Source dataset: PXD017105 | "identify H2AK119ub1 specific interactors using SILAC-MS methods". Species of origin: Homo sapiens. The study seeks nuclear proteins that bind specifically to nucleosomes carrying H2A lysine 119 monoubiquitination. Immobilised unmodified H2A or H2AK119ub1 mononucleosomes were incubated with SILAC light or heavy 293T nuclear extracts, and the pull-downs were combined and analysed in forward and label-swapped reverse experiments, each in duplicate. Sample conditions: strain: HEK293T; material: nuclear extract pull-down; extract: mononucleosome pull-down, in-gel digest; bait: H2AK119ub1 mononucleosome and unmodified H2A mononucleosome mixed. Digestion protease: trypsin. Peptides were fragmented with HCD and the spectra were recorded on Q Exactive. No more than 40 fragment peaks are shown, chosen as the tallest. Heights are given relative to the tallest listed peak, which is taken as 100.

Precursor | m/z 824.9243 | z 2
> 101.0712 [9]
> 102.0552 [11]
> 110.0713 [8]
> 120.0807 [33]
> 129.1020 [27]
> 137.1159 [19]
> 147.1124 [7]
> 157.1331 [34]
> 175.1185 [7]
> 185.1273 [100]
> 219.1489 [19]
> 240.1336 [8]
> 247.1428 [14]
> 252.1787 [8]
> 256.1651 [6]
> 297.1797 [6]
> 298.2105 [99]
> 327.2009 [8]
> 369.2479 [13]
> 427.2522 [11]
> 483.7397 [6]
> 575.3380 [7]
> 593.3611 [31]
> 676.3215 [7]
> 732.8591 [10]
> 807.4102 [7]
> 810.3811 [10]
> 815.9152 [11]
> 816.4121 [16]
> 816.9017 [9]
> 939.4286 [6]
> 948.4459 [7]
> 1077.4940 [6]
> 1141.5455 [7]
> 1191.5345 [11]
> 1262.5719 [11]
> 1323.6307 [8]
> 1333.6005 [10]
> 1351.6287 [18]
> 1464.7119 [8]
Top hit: ALLAANEEEDR(+10)EIR(+10), 0.99
Molecular formula: C55[13C]12H113N13[15N]8O26
Calculated monoisotopic mass: 1647.8331 Da
Precursor error: +0.6 ppm
Matched intensity: 64%
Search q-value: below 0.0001
Protein match: Nucleolar MIF4G domain-containing protein 1 (NOM1, Q5C9Z4)
Residues: 174-187
Neutral mass: 1647.834 Da
Residues whose order the peaks leave open: A1-L2, A5-E7, E8-D10
Assigned peaks: 427.2522 = y3+, 593.3611 = y4+, 483.7397 = y7++, 185.1273 = b2+, 298.2105 = b3+, 369.2479 = b4+, 1351.6287 = b12+, 676.3215 = b12++, 1464.7119 = b13+, 732.8591 = b13++, 1077.4940 = y8-H2O+, 1191.5345 = y9-H2O+, 1262.5719 = y10-H2O+, 157.1331 = a2+, 1323.6307 = a12+, 815.9152 = precursor-H2O++, 816.4121 = precursor-NH3++, 256.1651 = int LAA, 102.0552 = imm(E)